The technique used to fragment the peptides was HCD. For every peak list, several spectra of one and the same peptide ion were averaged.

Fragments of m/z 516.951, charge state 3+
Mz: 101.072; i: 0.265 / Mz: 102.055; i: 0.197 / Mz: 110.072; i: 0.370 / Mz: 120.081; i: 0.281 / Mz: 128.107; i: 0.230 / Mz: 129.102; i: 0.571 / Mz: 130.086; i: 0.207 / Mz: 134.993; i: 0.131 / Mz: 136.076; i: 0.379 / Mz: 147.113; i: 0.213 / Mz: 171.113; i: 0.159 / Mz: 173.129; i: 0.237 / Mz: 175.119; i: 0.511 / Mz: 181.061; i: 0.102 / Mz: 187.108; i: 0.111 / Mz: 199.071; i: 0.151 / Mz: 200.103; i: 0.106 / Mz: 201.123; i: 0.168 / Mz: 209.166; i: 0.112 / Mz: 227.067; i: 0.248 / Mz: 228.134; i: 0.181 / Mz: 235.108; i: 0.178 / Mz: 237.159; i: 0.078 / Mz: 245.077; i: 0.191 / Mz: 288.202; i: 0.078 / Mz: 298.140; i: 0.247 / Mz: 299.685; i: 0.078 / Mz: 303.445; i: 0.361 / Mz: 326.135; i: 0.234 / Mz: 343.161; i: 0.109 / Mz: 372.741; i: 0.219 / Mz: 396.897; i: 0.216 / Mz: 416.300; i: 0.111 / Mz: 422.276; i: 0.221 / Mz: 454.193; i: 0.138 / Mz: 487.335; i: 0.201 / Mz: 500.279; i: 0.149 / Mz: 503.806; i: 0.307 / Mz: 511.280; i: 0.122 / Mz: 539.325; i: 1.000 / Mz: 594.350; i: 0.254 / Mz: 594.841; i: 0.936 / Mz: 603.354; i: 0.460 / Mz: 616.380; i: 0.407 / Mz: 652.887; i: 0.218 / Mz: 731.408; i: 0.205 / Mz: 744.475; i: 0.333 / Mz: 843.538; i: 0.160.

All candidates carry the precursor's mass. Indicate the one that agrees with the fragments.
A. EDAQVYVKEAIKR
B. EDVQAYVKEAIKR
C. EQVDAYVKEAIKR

Answer: B

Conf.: 0.99
Peaks accounted for: 101.07 [imm Q], 102.06 [a(1)], 136.08 [imm Y], 175.12 [y(1)], 200.10 [int QA], 227.07 [b(2)-H2O], 228.13 [int VQ], 235.11 [int AY], 245.08 [b(2)], 299.69 [y(5)-H2O^2+], 326.14 [b(3)-H2O], 343.16 [int DVQ], 372.74 [y(6)^2+], 416.30 [y(3)], 422.28 [y(7)^2+], 454.19 [b(4)-H2O], 487.34 [y(4)], 503.81 [y(8)^2+], 511.28 [parent-NH3^3+], 539.33 [y(9)^2+], 594.35 [y(10)-H2O^2+], 594.84 [y(10)-NH3^2+], 603.35 [y(10)^2+], 616.38 [y(5)], 652.89 [y(11)^2+], 744.48 [y(6)], 843.54 [y(7)]